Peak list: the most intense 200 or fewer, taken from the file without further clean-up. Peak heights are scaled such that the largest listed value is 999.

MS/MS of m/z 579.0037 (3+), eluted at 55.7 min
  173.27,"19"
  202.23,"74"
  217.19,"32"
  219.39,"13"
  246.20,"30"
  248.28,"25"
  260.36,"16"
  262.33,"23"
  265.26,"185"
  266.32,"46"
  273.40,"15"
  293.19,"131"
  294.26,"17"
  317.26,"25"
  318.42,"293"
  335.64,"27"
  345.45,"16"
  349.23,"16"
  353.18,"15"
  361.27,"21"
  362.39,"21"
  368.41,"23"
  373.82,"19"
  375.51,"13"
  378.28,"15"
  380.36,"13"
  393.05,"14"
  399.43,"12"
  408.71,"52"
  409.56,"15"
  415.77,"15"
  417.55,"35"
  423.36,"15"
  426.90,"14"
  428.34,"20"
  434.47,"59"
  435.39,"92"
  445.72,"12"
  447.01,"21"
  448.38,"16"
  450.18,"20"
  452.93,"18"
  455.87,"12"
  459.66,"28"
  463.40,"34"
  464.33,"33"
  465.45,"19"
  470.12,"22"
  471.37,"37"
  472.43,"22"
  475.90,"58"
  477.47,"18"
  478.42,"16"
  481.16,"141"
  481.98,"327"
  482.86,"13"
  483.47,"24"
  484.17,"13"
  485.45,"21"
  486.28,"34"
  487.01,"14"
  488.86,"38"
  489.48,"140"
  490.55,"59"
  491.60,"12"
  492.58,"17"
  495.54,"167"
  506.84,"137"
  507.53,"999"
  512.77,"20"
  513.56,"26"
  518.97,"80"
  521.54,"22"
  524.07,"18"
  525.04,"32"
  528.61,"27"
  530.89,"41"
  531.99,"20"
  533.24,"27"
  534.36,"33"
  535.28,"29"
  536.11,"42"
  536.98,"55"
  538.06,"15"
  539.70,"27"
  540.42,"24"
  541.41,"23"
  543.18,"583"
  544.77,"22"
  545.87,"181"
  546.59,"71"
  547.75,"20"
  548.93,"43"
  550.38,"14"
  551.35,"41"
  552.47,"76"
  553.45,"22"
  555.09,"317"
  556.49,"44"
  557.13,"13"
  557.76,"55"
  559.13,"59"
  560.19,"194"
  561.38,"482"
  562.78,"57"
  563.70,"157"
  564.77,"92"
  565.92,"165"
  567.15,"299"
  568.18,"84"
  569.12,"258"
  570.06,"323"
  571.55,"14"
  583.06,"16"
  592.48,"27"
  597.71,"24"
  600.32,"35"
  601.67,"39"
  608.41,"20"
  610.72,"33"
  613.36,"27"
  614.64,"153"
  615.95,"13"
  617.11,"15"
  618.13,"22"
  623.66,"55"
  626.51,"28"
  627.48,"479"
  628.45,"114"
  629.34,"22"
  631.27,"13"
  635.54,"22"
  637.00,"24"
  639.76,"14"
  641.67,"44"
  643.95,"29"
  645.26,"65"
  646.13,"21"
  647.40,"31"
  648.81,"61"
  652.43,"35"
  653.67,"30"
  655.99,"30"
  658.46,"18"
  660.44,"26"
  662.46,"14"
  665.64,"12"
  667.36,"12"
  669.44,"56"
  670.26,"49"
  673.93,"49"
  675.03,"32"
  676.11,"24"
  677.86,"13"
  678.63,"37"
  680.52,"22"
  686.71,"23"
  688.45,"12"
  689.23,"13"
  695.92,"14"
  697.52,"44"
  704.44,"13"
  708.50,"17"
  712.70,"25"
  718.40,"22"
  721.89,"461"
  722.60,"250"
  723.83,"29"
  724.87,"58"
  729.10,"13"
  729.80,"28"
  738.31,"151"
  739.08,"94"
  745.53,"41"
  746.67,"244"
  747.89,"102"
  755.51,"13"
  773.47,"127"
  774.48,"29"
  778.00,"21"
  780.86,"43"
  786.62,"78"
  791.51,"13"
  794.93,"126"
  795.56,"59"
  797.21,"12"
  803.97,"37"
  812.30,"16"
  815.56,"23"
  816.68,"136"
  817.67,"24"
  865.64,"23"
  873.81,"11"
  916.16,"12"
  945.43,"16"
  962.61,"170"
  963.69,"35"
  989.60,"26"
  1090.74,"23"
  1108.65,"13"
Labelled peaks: 746.67 -> y8, 1090.74 -> y11, 545.87 -> y11++, 614.64 -> y12++, 721.89 -> y14++, 481.98 -> y14+++, 293.19 -> b2, 645.26 -> b5, 989.60 -> b8, 495.54 -> b8++, 265.26 -> a2, 543.18 -> b9-H2O++ or b9-NH3++, 646.13 -> b5 iso1
Assignment: YESQHK[Label:13C(6)]PLLGGGPVIK[Label:13C(6)]
Confidence: 0.98
Modified residues: a heavy SILAC label on K6 and a heavy SILAC label on K16
Formula: C67[13C]12H127N21O22
Intensity explained: 20%
Bond coverage: 4 of 15
Protein: Aspartyl aminopeptidase 4 (APE4, P38821)
Residues: 375-390
Species: Saccharomyces cerevisiae
Precursor neutral mass: 1733.989 Da
Order not fixed by the main ion series: Y1-E2, S3-Q4, K6-L8, L9-K16

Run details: The sample material stems from Saccharomyces cerevisiae. Digestion was done with trypsin. Note that the instrument was LTQ Orbitrap. Fragment m/z values are accurate only to about 0.5.